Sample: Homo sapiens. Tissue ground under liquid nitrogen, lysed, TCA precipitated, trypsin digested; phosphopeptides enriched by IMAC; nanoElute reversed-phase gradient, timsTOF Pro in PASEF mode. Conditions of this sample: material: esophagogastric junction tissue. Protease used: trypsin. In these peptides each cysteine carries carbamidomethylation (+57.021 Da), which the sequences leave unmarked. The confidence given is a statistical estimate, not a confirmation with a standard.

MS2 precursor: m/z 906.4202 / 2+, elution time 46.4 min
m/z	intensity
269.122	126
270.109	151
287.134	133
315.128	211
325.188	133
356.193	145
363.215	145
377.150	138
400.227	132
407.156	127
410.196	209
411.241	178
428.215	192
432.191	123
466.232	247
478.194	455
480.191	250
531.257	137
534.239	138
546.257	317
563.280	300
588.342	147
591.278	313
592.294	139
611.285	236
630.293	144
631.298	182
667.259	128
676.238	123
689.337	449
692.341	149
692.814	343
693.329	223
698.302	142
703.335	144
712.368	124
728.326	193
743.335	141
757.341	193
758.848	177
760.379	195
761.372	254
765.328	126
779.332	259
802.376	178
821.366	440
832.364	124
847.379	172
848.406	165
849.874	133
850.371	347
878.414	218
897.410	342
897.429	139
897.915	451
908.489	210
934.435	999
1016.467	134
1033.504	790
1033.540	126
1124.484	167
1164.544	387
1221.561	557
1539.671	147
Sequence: IGEGAYGMVSSAYDHVR
Confidence: 0.99
Competing matches: none close
Mass error: -2.8 ppm | Intensity explained: 53% | Cleavages seen: 11 of 16 | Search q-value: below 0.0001 | Measured neutral mass: 1810.826 Da | Peptide ends: one end was not made by the enzyme | Residues the ladder does not order: E3-G4, Y13-D14, H15-R17
Assigned peaks:
269.122	126	?
270.109	151	?
287.134	133	?
315.128	211	int(GEGA)
325.188	133	?
356.193	145	?
363.215	145	?
377.150	138	?
400.227	132	?
407.156	127	?
410.196	209	b5-H2O
411.241	178	y3
428.215	192	b5
432.191	123	?
466.232	247	?
478.194	455	?
480.191	250	?
531.257	137	?
534.239	138	?
546.257	317	?
563.280	300	a6
588.342	147	?
591.278	313	b6
592.294	139	?
611.285	236	y11²⁺
630.293	144	b7-H2O
631.298	182	?
667.259	128	?
676.238	123	?
689.337	449	y5
692.341	149	?
692.814	343	y12²⁺
693.329	223	?
698.302	142	?
703.335	144	?
712.368	124	?
728.326	193	y13²⁺
743.335	141	y6-NH3
757.341	193	?
758.848	177	?
760.379	195	y6
761.372	254	?
765.328	126	?
779.332	259	b8
802.376	178	?
821.366	440	y15²⁺
832.364	124	?
847.379	172	?
848.406	165	?
849.874	133	y16²⁺
850.371	347	?
878.414	218	b9
897.410	342	precursor-H2O²⁺
897.429	139	?
897.915	451	precursor-NH3²⁺
908.489	210	?
934.435	999	y8
1016.467	134	y9-NH3
1033.504	790	y9
1033.540	126	?
1124.484	167	?
1164.544	387	y10
1221.561	557	y11
1539.671	147	?